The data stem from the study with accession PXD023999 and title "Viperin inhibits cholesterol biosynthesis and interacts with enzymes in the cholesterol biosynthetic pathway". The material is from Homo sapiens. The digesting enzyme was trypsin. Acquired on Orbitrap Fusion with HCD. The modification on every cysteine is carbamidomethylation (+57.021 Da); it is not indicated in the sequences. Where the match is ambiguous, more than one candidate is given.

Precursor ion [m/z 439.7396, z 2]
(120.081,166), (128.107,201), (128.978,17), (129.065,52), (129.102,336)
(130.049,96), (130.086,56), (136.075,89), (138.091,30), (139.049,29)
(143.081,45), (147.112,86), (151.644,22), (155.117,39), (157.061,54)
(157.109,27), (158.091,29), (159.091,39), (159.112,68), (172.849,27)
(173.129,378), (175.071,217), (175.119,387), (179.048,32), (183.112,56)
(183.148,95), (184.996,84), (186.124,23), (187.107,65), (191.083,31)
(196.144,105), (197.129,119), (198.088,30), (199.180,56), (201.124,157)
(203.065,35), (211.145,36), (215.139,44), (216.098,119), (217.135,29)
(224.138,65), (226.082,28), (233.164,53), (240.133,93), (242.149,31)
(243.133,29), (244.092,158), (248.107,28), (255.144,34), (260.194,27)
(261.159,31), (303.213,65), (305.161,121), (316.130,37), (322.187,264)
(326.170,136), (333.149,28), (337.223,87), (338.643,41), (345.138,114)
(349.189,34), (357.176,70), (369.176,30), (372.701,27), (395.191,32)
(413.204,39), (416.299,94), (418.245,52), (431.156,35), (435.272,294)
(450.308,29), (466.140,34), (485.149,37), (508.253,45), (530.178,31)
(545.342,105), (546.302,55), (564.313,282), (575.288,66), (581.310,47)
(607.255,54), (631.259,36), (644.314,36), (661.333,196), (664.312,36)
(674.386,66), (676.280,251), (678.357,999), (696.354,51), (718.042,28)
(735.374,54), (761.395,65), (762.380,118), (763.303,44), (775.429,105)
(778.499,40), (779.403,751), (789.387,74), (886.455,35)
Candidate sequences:
#1 VTNEIFR, probability 99%
Modifications: none | Molecular formula: C39H63N11O12 | Theoretical neutral mass: 877.4658 Da | Bonds covered: 6 of 6 | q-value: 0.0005
Interpreted peaks: imm(F) 120.081, y1-H2O 157.109, y1-NH3 158.091, a2 173.129, y1 175.119, b2-H2O 183.112, internal TN-H2O 198.088, b2 201.124, internal EI-CO 215.139, internal TN 216.098, internal NE-H2O 226.082, internal IF-CO 233.164, internal EI 243.133, internal NE 244.092, internal IF 261.159, y2-NH3 305.161, y2 322.187, internal TNE 345.138, internal NEI 357.176, y3-NH3 418.245, y3 435.272, y4-H2O 546.302, y4 564.313, y5-NH3 661.333, y5 678.357, y6-H2O 761.395, y6-NH3 762.380, y6 779.403
Probably mixed in: QIILEKEETEELKR (4+, m/z 440.25): b2 242.149, y2 303.213, y3 416.299, y4 545.342, y5 674.386, y6 775.429